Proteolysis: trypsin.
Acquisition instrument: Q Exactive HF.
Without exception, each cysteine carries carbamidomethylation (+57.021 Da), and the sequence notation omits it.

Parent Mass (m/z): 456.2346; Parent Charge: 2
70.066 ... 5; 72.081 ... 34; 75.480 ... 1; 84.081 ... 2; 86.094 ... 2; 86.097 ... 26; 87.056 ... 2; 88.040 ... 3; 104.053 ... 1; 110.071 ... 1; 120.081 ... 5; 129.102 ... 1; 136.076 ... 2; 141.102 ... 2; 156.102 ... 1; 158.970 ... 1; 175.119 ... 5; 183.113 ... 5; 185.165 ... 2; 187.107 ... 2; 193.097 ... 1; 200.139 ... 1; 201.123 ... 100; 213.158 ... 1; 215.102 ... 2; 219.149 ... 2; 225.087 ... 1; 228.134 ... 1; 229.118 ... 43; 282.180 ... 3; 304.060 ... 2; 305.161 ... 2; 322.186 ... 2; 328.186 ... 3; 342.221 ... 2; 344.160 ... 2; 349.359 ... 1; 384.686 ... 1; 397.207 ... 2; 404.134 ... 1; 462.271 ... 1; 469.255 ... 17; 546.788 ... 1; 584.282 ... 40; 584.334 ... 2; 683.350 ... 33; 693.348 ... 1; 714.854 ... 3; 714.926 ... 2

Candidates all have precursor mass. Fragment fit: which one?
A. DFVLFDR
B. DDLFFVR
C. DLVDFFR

(C)

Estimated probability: 99%
Marked peaks: 72.08 -> immonium V | 86.10 -> immonium L/I | 88.04 -> a1 | 120.08 -> immonium F | 175.12 -> y1 | 185.17 -> int LV-CO | 187.11 -> int VD-CO | 201.12 -> a2 | 213.16 -> int LV | 215.10 -> int VD | 229.12 -> b2 | 305.16 -> y2-NH3 | 322.19 -> y2 | 328.19 -> b3 | 469.26 -> y3 | 584.28 -> y4 | 683.35 -> y5